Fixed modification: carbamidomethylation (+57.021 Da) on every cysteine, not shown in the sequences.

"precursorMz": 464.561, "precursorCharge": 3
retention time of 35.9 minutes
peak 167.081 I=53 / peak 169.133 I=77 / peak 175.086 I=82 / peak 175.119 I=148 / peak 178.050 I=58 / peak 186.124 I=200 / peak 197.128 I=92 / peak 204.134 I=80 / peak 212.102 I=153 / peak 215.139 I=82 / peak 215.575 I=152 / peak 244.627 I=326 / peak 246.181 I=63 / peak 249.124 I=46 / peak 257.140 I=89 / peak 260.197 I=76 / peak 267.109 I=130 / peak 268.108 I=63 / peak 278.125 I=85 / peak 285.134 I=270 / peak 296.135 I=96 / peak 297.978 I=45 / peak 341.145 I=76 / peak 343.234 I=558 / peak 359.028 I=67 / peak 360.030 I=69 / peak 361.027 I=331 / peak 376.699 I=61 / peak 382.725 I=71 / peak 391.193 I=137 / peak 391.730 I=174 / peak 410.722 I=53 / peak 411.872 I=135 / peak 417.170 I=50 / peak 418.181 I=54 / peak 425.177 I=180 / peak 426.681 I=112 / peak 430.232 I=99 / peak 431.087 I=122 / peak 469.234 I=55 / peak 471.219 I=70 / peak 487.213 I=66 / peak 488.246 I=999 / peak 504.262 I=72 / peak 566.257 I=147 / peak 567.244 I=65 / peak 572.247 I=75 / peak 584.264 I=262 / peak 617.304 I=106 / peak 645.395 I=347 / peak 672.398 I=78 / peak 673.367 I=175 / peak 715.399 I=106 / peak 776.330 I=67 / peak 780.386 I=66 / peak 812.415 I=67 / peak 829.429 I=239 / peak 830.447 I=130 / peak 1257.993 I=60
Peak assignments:
y1 +R: 175.119
y3 +SE: 391.193
y4 +P: 488.246
y4^2: 244.627
y6 +GK: 673.367
y7^2 +F: 410.722
y10^2 +HEF: 617.304
y10^3: 411.872
b3 +SAH: 296.135
b4 +E: 425.177
b5 +F: 572.247
b7 +FG: 776.330
y4-NH3: 471.219
b3-H2O: 278.125
Peptide matches:
  SAHEFFGKPSER (firm, 99%)
PTMs: none | Molecular formula: C62H90N18O19 | Monoisotopic mass: 1390.6630 Da | Intensity explained: 33% | Bond coverage: 9 of 11 | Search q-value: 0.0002 | Source protein: UDP-N-acetylmuramoyl-L-alanyl-D-glutamate--2,6-diaminopimelate ligase (murE, O67631) | Residues whose order the peaks leave open: S1-A2, S10-E11

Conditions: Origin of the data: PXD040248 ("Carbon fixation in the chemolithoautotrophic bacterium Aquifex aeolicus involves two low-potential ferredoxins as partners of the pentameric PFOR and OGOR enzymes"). The sample is from Aquifex aeolicus. Shotgun proteomic profiling of the chemolithoautotrophic hyperthermophile Aquifex aeolicus grown on hydrogen, thiosulfate and CO2, to check which carbon fixation enzymes (reverse TCA cycle, putative Wood-Ljungdahl-like pathway) are produced. These two runs are duplicate total-protein extracts prepared with the S-Trap method; there is no experimental contrast. Experimental condition: strain: VF5; material: cells; medium: SME mineral medium with H2/CO2 and thiosulfate; time: late exponential phase; extract: soluble fraction. The proteins were cleaved with trypsin. Recorded with HCD fragmentation (instrument: Q Exactive).